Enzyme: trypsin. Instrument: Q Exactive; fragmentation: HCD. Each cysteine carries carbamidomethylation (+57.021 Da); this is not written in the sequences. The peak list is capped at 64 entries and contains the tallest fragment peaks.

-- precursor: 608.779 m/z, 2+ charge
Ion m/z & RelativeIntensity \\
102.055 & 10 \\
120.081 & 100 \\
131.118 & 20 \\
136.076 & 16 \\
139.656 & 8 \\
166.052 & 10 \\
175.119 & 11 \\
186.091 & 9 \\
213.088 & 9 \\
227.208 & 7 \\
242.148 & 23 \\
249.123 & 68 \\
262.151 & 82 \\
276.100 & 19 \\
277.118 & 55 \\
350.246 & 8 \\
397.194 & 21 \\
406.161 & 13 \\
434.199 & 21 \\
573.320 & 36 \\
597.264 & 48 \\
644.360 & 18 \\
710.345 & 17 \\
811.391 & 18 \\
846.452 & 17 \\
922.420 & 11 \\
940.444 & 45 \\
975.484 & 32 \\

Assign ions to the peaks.
175.119 y1, 262.151 y2, 434.199 y4, 597.264 y5, 710.345 y6, 811.391 y7, 940.444 y8, 277.118 b2, 406.161 b3, 397.194 y7-H2O++, 922.420 y8-H2O, 249.123 a2, 102.055 imm. E, 120.081 imm. F, 136.076 imm. Y

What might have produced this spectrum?
FEETLYGDSR (confidence 0.99)

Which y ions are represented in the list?
y1, y2, y4, y5, y6, y7 and y8.

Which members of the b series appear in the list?
b2 and b3.